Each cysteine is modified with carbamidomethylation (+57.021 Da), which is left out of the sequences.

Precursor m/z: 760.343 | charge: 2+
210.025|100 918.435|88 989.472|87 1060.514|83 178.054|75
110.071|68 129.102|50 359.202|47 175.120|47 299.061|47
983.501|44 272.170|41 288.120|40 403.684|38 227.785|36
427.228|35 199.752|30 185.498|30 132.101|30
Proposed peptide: GDSEAAANTSAWSPR
Posterior probability: 0.90
Theoretical neutral mass: 1518.6699 Da; Bonds covered: 6 of 14; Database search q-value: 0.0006; Source protein: Uncharacterized protein (LtaPh_2102900, A0A640KF83); Organism: Leishmania tarentolae; Neutral mass: 1518.671 Da; Order not fixed by the main ion series: G1-A5, N8-W12
Peaks accounted for:
mz,ion
175.12,y1
272.17,y2
288.12,SEA internal
359.20,y3
918.44,y8
989.47,y9
1060.51,y10

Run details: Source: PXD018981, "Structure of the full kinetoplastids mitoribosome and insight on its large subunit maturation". The study covers Leishmania tarentolae and Trypanosoma cruzi cruzi. The protein sample was treated with trypsin for digestion. For these measurements the instrument was Q Exactive and fragmentation was done by HCD.